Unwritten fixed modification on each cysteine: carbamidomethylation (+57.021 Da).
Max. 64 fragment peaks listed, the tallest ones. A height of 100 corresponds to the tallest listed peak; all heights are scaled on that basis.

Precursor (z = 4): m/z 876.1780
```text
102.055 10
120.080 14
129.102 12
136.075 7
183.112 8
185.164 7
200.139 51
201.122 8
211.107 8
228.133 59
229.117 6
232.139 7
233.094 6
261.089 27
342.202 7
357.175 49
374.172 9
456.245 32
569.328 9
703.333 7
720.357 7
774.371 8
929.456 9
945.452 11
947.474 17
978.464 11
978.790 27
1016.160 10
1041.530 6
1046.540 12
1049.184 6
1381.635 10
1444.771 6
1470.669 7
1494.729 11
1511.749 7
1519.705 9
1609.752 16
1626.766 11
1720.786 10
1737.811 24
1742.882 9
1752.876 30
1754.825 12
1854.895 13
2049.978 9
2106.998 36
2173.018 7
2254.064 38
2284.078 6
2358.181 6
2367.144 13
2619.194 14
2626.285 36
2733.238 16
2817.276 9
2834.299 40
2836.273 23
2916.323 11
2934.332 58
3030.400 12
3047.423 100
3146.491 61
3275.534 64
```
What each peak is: none made
ID: none found
Precursor neutral mass: 3500.683 Da

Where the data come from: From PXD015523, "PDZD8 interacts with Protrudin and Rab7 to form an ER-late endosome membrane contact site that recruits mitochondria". The biological material was derived from Homo sapiens. The sample: strain: HCT116; material: cells; treatment: DSP crosslinking; extract: immunoprecipitation, on-bead tryptic digest. The proteins had been digested by trypsin. Acquisition was done on Q Exactive Plus. The software merged each recognised isotope cluster into one peak at charge 1.